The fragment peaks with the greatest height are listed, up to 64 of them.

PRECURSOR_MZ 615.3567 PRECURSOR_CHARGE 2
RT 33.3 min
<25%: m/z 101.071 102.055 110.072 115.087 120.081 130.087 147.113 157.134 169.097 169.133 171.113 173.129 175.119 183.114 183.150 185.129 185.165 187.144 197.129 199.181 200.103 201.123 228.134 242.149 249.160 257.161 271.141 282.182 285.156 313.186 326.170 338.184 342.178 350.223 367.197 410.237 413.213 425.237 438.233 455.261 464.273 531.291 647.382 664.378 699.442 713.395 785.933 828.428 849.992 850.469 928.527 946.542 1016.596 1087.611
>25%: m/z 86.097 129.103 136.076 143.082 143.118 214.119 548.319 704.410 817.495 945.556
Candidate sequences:
1. AAAAQLGVPLYR, probability 99%
Formula: C56H92N16O15
Calculated monoisotopic mass: 1228.6928 Da
Error: +4.9 ppm
Explained intensity: 69%
Backbone bonds with an ion: 9 of 11
Protein: Enolase (eno, E6MHG6)
Protein positions: 127-138
Neutral mass: 1228.699 Da
Peaks accounted for: y1 at 175.119, y2 at 338.184, y4 at 548.319, y5 at 647.382, y6 at 704.410, y7 at 817.495, y8 at 945.556, y9 at 1016.596, b2 at 143.082, b3 at 214.119, b4 at 285.156, b5 at 413.213, y4-NH3 at 531.291, y8-NH3 at 928.527, b8-H2O at 664.378, a2 at 115.087, a4 at 257.161, internal LG-CO at 143.118, internal VP-CO at 169.133, internal LG at 171.113, internal VP at 197.129, internal AQ at 200.103, internal QL at 242.149, internal AAQ at 271.141, internal AQL at 313.186, internal AAAQ at 342.178, imm. L/I at 86.097, imm. Q at 101.071, imm. Y at 136.076

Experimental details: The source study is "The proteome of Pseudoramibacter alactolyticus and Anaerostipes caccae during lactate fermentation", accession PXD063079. The study's record names Anaerostipes caccae and Pseudoramibacter alactolyticus. Experimental condition: material: cells; time: mid-exponential phase. Digestion: trypsin. Acquired on Q Exactive with HCD.